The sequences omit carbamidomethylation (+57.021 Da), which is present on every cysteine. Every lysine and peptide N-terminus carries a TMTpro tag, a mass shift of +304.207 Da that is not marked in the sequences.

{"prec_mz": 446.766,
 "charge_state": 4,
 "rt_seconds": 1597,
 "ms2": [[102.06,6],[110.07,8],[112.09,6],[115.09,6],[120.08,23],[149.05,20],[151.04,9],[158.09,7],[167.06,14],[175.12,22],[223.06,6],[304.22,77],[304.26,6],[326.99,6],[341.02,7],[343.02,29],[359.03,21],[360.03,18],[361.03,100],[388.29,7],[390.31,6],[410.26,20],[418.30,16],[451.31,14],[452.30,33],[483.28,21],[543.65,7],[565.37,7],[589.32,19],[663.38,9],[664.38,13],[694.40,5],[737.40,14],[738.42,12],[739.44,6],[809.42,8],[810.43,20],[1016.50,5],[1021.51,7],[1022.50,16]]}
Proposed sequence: LFERDPDKR [firm, 99%]
Molecular formula: C67[13C]14H132N18[15N]4O22 | Order taken from the database: E3-D5, P6-D7
Annotation: Imm-E = 102.06; Imm-R-NH3 = 112.09; Imm-F = 120.08; y(1)-NH3 = 158.09; y(1) = 175.12; y(2)²⁺ = 304.22; a(1) = 390.31; y(4)²⁺ = 410.26; b(1) = 418.30; b(5)²⁺ = 483.28; b(2) = 565.37; b(7)²⁺ = 589.32

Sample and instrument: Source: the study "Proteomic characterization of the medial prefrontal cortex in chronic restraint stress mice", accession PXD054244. The sample was prepared from Mus musculus. The sample: material: medial prefrontal cortex. Enzyme: trypsin. Spectra from Orbitrap Fusion Lumos.